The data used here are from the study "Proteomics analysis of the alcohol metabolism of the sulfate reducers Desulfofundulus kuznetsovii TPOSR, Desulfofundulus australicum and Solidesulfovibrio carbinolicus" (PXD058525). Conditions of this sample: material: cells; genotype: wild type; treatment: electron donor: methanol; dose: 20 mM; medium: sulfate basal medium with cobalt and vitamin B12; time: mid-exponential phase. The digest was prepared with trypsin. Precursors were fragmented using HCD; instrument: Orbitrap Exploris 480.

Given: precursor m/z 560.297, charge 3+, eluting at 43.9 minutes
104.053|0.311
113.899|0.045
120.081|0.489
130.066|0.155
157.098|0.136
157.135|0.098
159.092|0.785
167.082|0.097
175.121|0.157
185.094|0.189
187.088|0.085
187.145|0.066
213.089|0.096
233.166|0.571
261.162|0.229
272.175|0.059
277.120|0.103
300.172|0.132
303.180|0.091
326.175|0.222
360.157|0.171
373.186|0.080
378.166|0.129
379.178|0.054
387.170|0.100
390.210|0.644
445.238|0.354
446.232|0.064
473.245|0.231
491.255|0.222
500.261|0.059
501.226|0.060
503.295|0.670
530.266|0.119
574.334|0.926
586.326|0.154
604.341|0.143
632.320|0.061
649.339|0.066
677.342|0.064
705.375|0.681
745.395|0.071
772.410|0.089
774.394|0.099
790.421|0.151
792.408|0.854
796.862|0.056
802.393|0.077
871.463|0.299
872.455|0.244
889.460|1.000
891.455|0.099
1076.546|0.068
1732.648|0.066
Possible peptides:
* LFETLWPSMAISQR | 0.99
Molecular formula: C77H119N19O21S; Matched intensity: 85%; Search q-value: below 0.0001; Protein match: Hsp20/alpha crystallin family protein (C3Y92_04345, A0A4V0YQJ4); Residues: 18-31
Labelled peaks:
104.053  imm M
120.081  imm F
157.098  PS-CO internal
159.092  imm W
167.082  PS-H2O internal
175.121  y1
185.094  PS internal
233.166  a2
261.162  b2
272.175  LW-CO internal
277.120  FE internal
300.172  LW internal
303.180  y2
360.157  FET-H2O internal
373.186  y3-NH3
378.166  FET internal
387.170  PSMA internal
390.210  y3
445.238  y8++
473.245  b4-H2O
491.255  b4
500.261  PSMAI internal
503.295  y4
530.266  ETLW internal
574.334  y5
586.326  b5-H2O
604.341  b5
705.375  y6
772.410  b6-H2O
774.394  y7-H2O
790.421  b6
792.408  y7
871.463  y8-H2O
889.460  y8